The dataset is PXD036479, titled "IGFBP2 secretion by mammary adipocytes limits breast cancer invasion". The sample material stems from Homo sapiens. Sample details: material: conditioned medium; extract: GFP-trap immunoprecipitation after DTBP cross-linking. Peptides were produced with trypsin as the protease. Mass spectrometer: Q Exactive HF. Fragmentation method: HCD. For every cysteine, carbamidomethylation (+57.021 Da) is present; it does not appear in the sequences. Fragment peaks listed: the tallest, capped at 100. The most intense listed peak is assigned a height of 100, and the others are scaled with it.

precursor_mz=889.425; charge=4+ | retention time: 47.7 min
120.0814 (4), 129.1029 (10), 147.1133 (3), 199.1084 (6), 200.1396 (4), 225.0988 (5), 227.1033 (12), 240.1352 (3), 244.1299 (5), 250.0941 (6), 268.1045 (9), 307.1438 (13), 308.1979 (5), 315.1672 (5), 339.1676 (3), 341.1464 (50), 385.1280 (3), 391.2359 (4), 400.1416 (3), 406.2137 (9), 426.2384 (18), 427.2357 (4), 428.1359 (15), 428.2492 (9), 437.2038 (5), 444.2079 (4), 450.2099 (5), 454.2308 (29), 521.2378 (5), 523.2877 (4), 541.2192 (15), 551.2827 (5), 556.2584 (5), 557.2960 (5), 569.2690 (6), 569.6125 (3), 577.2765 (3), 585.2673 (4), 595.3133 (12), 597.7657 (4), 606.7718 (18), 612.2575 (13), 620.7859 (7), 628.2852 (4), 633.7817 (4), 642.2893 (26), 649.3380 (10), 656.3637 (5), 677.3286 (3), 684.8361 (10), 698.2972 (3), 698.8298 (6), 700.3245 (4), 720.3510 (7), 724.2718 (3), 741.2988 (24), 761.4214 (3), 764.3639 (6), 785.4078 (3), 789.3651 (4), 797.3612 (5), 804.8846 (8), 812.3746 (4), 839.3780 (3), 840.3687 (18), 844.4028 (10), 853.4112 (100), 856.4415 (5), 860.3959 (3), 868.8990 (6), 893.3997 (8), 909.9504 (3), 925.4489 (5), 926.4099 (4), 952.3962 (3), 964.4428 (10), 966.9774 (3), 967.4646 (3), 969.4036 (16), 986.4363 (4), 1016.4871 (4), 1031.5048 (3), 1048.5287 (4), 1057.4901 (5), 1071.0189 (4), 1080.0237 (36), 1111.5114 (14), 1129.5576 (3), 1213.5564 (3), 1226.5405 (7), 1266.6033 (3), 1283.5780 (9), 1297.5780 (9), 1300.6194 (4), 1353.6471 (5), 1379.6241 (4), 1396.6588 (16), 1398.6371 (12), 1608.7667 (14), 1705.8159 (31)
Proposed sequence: (+43.01)-SHCIAEVEKDAIPENLPPLTADFAEDKDVCK 90%
Chemical formula: C152H240N40O54S2 | Matched intensity: 80% | Bonds covered: 27 of 30 | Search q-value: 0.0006 | From protein: Albumin (ALB, P02769) | Neutral mass: 3553.671 Da
Labelled peaks:
| m/z | ion |
|---|---|
| 147.1133 | y1 |
| 307.1438 | y2 |
| 406.2137 | y3 |
| 521.2378 | y4 |
| 649.3380 | y5 |
| 764.3639 | y6 |
| 893.3997 | y7 |
| 964.4428 | y8 |
| 1111.5114 | y9 |
| 556.2584 | y9²⁺ |
| 1226.5405 | y10 |
| 1297.5780 | y11 |
| 1398.6371 | y12 |
| 1608.7667 | y14 |
| 804.8846 | y14²⁺ |
| 1705.8159 | y15 |
| 853.4112 | y15²⁺ |
| 569.2690 | y15³⁺ |
| 909.9504 | y16²⁺ |
| 966.9774 | y17²⁺ |
| 1031.5048 | y18²⁺ |
| 1080.0237 | y19²⁺ |
| 720.3510 | y19³⁺ |
| 268.1045 | b2 |
| 428.1359 | b3 |
| 541.2192 | b4 |
| 612.2575 | b5 |
| 741.2988 | b6 |
| 840.3687 | b7 |
| 969.4036 | b8 |
| 606.7718 | b10²⁺ |
| 1283.5780 | b11 |
| 642.2893 | b11²⁺ |
| 1396.6588 | b12 |
| 698.8298 | b12²⁺ |
| 868.8990 | b15²⁺ |
| 925.4489 | b16²⁺ |
| 1129.5576 | b20²⁺ |
| 129.1029 | y1-H2O |
| 844.4028 | y15-H2O²⁺ |
| 1071.0189 | y19-H2O²⁺ |
| 250.0941 | b2-H2O |
| 597.7657 | b10-H2O²⁺ |
| 633.7817 | b11-NH3²⁺ |
| 1379.6241 | b12-NH3 |
| 860.3959 | b15-NH3²⁺ |
| 400.1416 | a3 |
| 812.3746 | a7 |
| 199.1084 | PE-CO internal |
| 227.1033 | PE internal |
| 244.1299 | KD internal |
| 308.1979 | LPP internal |
| 315.1672 | KDA internal |
| 341.1464 | PEN internal |
| 428.2492 | KDAI internal |
| 444.2079 | EKDA internal |
| 454.2308 | IPEN internal |
| 551.2827 | PENLP internal |
| 595.3133 | PPLTAD internal |
| 120.0814 | Imm-F |